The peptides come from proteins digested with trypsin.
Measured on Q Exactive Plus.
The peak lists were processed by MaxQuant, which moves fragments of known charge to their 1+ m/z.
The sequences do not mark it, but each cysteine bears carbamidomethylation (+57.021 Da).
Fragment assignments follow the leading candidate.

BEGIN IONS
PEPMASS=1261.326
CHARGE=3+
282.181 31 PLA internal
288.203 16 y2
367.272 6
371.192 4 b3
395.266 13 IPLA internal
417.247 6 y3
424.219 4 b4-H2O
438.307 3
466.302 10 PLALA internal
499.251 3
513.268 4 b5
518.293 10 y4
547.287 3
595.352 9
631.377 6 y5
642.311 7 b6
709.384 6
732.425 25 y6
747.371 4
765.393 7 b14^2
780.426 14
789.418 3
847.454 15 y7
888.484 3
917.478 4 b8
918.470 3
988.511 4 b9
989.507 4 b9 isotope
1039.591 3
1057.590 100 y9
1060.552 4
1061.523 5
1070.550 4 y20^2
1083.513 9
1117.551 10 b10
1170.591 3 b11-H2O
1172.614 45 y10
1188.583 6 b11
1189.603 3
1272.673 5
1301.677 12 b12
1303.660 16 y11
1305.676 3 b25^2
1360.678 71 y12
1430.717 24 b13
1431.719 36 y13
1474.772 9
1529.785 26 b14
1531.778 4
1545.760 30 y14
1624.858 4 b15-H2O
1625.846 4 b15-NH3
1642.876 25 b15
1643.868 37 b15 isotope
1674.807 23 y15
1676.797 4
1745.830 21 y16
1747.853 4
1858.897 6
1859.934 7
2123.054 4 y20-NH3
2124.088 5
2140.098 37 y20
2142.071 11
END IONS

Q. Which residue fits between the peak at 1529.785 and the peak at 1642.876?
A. With a residue mass of 113.084, leucine or isoleucine (L/I) matches the gap of 113.091.

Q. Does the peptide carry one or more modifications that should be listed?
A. Nope.

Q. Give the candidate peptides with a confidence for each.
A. EQLAAEKFAEALEVIPLALAENAGMDPIDTLTELR
Est. probability: 99%

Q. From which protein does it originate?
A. Archaeal thermosome (thsA, A0A060HVX6), residues 437 to 471.

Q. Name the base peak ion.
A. The identity of the m/z 1057.590 peak is y9: the last 9 residues (PIDTLTELR), charge 1+.

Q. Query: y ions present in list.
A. y2, y3, y4, y5, y6, y7, y9, y10, y11, y12, y13, y14, y15, y16 and y20.